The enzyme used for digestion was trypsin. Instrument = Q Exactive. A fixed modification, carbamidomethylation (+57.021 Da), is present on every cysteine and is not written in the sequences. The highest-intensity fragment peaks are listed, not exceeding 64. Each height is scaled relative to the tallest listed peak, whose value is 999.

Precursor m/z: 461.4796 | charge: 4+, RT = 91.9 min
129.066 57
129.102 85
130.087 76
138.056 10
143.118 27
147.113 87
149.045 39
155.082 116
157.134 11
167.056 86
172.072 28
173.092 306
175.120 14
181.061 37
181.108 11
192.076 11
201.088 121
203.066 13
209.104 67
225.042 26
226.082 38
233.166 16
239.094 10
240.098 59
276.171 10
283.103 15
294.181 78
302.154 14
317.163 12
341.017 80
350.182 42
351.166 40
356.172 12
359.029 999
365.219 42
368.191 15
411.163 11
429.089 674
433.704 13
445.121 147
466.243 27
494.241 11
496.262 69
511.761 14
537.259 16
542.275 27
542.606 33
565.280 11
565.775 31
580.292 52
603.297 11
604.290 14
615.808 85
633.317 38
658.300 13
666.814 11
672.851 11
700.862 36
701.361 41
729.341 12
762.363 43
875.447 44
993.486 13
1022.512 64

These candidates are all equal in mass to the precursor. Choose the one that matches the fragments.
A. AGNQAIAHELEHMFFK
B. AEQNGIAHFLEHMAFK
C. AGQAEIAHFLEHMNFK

Select B (AEQNGIAHFLEHMAFK).

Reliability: 99%
Assigned peaks:
ion	m/z
y1-H2O	129.102
y1-NH3	130.087
y1	147.113
a2	173.092
b2	201.088
y2-H2O	276.171
y2	294.181
y5²⁺	317.163
internal AHF	356.172
y3	365.219
y4	496.262
y8²⁺	511.761
y9²⁺	580.292
y10²⁺	615.808
y5	633.317
y12²⁺	700.862
y12²⁺ isotope	701.361
y6	762.363
y7	875.447
y8	1022.512